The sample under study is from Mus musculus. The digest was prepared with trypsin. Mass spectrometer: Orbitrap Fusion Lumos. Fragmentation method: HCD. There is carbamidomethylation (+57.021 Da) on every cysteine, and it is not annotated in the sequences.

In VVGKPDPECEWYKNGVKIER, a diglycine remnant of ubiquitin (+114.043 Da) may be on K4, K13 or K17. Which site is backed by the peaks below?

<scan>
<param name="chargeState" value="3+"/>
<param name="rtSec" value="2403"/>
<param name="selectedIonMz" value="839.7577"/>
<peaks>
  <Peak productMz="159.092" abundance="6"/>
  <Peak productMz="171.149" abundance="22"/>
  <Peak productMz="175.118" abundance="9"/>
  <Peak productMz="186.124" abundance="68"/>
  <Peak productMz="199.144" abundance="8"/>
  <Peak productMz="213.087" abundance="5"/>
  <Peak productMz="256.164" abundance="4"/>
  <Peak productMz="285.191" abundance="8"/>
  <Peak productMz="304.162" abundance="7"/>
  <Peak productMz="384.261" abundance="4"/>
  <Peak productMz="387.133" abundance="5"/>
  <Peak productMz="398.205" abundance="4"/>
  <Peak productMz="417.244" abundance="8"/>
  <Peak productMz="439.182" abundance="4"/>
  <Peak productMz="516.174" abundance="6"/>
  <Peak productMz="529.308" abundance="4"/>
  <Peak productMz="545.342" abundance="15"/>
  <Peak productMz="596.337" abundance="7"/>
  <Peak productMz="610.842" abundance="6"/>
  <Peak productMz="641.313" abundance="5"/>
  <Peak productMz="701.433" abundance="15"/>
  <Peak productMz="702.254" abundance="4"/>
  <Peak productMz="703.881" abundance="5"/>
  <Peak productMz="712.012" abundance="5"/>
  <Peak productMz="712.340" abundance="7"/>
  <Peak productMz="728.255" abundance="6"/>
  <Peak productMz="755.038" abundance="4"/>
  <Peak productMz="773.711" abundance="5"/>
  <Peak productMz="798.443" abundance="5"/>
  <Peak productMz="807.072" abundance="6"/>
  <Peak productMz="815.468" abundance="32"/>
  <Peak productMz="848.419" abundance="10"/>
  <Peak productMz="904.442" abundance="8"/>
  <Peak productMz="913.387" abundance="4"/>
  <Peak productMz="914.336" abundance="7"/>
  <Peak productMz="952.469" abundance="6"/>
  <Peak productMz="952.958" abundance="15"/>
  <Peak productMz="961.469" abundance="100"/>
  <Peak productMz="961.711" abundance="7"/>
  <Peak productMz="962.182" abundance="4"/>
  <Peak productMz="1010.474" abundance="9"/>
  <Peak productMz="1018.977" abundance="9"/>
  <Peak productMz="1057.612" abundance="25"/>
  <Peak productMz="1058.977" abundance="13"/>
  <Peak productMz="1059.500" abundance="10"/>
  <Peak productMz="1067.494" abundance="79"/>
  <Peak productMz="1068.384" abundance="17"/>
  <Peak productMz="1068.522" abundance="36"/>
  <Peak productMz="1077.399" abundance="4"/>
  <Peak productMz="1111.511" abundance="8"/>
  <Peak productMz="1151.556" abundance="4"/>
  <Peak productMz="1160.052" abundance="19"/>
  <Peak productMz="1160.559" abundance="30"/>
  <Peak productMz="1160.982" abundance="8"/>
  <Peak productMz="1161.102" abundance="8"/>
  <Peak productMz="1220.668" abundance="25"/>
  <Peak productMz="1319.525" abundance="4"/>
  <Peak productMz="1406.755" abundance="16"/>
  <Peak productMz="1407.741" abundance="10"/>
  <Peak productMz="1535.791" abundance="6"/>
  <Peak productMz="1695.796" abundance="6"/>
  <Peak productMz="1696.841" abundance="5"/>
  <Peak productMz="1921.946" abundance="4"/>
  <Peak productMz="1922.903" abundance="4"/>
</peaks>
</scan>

Site = K13; peptide = VVGKPDPECEWYK[GG]NGVKIER. The observation of y4 at 545.342 and y6 at 701.433 is consistent with K13 and inconsistent with K17. The ions y14 2+ at 961.469, y8 at 1057.612 and y16 2+ at 1067.494 fit K13 and not K4.

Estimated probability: 99%
Annotation:
y14 2+	961.47
y16 2+	1067.49
internal GK	186.12
y7	815.47
y18 2+ isotope	1160.56
y8	1057.61
y9	1220.67
a2	171.15
y18 2+	1160.05
y10	1406.76
y14-NH3 2+	952.96
y6	701.43
y4	545.34
y16-NH3 2+	1058.98
y12 2+	848.42
y1	175.12
y15-NH3 2+	1010.47
y15 2+	1018.98
b2	199.14
b10	1111.51
y3	417.24
internal VGK	285.19
y13-NH3 2+	904.44
b6	596.34
y2	304.16
y11	1535.79
y9 2+	610.84
y12	1695.80
internal PDPECE	728.26
internal PECE	516.17
y14-H2O 2+	952.47
imm. W	159.09
y18 3+	773.71
y7-NH3	798.44
internal PD	213.09
internal PEC	387.13
y10 2+	703.88
internal GKPD	398.21
b4	384.26
y18-NH3 2+	1151.56
internal PECEW	702.25
b3	256.16
y14	1921.95
y8 2+	529.31
internal PDPE	439.18